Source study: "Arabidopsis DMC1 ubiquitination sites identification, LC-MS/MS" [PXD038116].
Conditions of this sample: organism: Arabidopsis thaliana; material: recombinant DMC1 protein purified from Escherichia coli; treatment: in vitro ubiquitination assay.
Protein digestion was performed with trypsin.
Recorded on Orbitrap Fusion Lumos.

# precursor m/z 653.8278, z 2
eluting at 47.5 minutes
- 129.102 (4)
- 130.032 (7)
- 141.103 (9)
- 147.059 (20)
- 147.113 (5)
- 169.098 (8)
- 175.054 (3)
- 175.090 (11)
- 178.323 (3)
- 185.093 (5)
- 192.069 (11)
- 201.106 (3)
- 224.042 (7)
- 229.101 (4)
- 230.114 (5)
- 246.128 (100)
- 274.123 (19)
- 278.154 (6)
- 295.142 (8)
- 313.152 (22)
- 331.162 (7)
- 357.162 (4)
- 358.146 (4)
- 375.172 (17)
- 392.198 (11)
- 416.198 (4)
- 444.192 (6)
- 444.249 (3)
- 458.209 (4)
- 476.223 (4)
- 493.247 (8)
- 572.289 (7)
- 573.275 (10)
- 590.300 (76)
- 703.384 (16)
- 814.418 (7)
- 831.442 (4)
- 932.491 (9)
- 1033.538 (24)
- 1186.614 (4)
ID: C[+71.0371]VTTQLPTNMK 0.99
Modified residues: propionamide on C1 | Formula: C54H95N15O18S2 | Calculated monoisotopic mass: 1305.6421 Da | Intensity explained: 83% | Bonds covered: 9 of 10 | Precursor neutral mass: 1305.641 Da
Matched peaks: 147.113: y1 | 278.154: y2 | 392.198: y3 | 493.247: y4 | 590.300: y5 | 703.384: y6 | 831.442: y7 | 932.491: y8 | 1033.538: y9 | 274.123: b2 | 375.172: b3 | 476.223: b4 | 814.418: b7 | 129.102: y1-H2O | 572.289: y5-H2O | 573.275: y5-NH3 | 357.162: b3-H2O | 458.209: b4-H2O | 147.059: a1 | 246.128: a2 | 230.114: TQ internal | 295.142: PTN-H2O internal | 313.152: PTN internal | 331.162: TTQ internal | 444.192: PTNM internal | 444.249: TTQL internal